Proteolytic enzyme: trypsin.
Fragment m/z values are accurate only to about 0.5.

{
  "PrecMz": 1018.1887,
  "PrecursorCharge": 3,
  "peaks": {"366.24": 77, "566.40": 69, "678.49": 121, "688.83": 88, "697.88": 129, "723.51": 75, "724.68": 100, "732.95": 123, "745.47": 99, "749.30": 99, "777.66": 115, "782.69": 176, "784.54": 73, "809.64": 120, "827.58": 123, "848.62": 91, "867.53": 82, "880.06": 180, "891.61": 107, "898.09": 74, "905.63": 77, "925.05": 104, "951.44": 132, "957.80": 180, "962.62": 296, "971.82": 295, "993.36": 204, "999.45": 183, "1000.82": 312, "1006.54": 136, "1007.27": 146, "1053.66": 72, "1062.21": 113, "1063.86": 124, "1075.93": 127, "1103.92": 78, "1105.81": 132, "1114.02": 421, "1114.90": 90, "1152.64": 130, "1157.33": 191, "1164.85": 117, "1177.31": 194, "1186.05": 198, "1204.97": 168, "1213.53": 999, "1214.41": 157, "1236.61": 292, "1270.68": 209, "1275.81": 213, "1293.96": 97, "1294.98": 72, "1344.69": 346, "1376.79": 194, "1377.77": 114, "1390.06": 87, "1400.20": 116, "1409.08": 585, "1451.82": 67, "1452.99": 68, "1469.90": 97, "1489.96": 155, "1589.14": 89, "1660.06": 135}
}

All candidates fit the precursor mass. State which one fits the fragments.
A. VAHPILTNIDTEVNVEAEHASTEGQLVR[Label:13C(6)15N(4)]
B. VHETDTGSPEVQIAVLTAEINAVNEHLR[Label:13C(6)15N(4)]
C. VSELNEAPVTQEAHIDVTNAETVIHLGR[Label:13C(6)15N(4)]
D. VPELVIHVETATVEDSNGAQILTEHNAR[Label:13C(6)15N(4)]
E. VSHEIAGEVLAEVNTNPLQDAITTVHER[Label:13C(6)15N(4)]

Candidate B, VHETDTGSPEVQIAVLTAEINAVNEHLR[Label:13C(6)15N(4)].

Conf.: 99%
Interpreted peaks: y26^2 = 1409.08, y20^2 = 1114.02, y25^2 = 1344.69, y18^2 = 1000.82, y8 = 962.62, y11 = 1275.81, y22^2 = 1186.05, y12 or b13-NH3 = 1376.79, y21^2 = 1157.33, b15^2 = 782.69, y13 = 1489.96, y15 = 1660.06, y17^2 = 951.44, b11 = 1152.64, b14^2 = 732.95, b8 = 827.58, y5 = 678.49, y6 = 777.66, b18^2 = 925.05, y24^2 = 1293.96, y7 = 848.62, y14 = 1589.14, b3 = 366.24, b10 = 1053.66